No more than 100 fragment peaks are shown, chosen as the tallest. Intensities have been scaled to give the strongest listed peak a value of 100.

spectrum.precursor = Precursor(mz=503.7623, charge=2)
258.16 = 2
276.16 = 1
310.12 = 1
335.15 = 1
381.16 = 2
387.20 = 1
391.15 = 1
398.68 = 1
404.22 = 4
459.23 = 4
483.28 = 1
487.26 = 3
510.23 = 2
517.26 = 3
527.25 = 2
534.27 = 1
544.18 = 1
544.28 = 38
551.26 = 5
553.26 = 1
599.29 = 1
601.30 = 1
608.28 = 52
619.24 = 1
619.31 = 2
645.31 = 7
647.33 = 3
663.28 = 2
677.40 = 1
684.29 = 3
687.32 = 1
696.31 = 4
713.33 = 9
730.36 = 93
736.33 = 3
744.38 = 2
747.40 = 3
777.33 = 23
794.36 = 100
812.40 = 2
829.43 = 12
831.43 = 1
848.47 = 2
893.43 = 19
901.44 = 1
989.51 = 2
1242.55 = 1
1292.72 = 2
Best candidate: IVWGM(ox)QTR (99%)
PTMs: oxidation on M5; Chemical formula: C44H71N13O12S; Theoretical neutral mass: 1005.5066 Da; Intensity explained: 84%; Bond coverage: 6 of 7; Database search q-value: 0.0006; Source protein: ATP-citrate synthase (Acly, Q91V92); Protein positions: 490-497; Residues whose order the peaks leave open: T7-R8
Ions assigned:
258.16  y2-H2O
276.16  y2
387.20  y3-NH3
391.15  internal-WGM(ox)
404.22  y3
487.26  y4-CH4SO
544.28  y5-CH4SO
551.26  y4
608.28  y5
713.33  b6-H2O
730.36  y6-CH4SO
777.33  y6-NH3
794.36  y6
829.43  y7-CH4SO
893.43  y7

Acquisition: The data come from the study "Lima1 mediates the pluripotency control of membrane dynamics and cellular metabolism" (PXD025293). The sample comes from Mus musculus. The enzyme used for digestion was trypsin. These spectra were measured on timsTOF Pro. Multiply charged fragments may be listed at their singly charged m/z, since the data were charge-deconvoluted.